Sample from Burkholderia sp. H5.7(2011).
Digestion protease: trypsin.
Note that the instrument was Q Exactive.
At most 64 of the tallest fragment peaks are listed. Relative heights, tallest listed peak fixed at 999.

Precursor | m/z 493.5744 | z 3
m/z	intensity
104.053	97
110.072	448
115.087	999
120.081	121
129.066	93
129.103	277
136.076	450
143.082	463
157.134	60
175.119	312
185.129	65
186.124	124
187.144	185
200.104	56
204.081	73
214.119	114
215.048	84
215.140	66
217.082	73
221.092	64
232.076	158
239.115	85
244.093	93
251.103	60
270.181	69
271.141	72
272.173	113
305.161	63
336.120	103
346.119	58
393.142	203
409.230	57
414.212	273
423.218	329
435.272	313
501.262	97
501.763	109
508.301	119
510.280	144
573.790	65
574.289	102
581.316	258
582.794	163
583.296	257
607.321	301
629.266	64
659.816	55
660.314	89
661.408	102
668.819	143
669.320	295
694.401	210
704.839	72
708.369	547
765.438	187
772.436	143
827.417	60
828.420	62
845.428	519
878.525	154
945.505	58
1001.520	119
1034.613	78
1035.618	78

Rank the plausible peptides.
#1 AAGDYGVHTGDIFR [99%]

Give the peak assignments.
immonium H	110.072
a(2)	115.087
immonium F	120.081
int(AG)	129.066
immonium Y	136.076
b(2)	143.082
y(1)	175.119
b(3)	200.104
int(YG)	221.092
int(HT)	239.115
int(AGD)	244.093
y(2)-NH3	305.161
int(GDY)	336.120
int(GDYG)	393.142
y(7)-H2O++	414.212
y(7)++	423.218
y(3)	435.272
y(9)++	501.262
y(9)++ iso1	501.763
y(10)-H2O++	573.790
y(10)++	582.794
y(5)	607.321
y(12)-H2O++	659.816
y(12)-H2O++ iso1	660.314
y(12)++	668.819
y(6)	708.369
y(7)-H2O	827.417
y(7)-H2O iso1	828.420
y(7)	845.428
y(9)	1001.520

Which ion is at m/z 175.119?
m/z: 175.119 | Ion: y(1) | Description: the last residue (R), charge 1+

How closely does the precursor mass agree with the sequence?
The m/z should be 493.5723 in theory, so the error is +4.3 ppm.